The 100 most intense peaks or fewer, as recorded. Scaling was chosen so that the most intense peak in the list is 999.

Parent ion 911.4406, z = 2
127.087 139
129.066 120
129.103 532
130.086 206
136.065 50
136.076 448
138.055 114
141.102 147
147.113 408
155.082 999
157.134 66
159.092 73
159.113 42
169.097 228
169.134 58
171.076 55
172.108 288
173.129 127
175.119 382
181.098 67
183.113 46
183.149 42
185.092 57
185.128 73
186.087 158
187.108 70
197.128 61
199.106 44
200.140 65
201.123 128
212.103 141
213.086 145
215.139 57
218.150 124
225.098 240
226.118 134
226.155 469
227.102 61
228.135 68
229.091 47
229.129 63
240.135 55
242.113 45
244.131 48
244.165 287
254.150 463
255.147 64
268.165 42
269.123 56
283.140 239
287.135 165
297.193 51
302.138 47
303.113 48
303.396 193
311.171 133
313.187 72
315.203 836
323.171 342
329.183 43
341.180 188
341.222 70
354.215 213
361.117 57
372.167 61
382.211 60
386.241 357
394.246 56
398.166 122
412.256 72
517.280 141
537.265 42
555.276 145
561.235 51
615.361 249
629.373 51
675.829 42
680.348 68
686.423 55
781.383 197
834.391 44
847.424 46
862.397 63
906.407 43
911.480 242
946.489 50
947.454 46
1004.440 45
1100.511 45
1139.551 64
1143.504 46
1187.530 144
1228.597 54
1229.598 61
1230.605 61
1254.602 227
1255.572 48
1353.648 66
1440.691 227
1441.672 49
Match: GAPGVSVDMNITYMAPAK (prob. 99%)
Modified residues: none
Chemical formula: C79H128N20O25S2
Theoretical neutral mass: 1820.8801 Da
Precursor error: -7.4 ppm
Matched intensity: 44%
Bonds covered: 14 of 17
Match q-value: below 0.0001
Taxon: Felis catus
Measured neutral mass: 1820.867 Da
Peak identities:
mz,ion
147.113,y1
218.150,y2
315.203,y3
386.241,y4
517.280,y5
680.348,y6
781.383,y7
1139.551,y10
1254.602,y11
1353.648,y12
1440.691,y13
847.424,y16 2+
129.066,b2
226.118,b3
283.140,b4
382.211,b5
129.103,y1-H2O
130.086,y1-NH3
200.140,y2-H2O
201.123,y2-NH3
297.193,y3-H2O
255.147,a4
354.215,a5
240.135,int APA
244.131,int GVS
254.150,int PGV
311.171,int NIT-H2O
329.183,int NIT
341.180,int PGVS
361.117,int DMN
555.276,int PGVSVD
136.076,Y immonium

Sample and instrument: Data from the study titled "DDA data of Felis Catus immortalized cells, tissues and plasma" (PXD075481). The specimen is from Felis catus. The sample: material: brain tissue; health: healthy. Peptides were generated by digestion with trypsin. Run on Q Exactive HF, fragmented with HCD.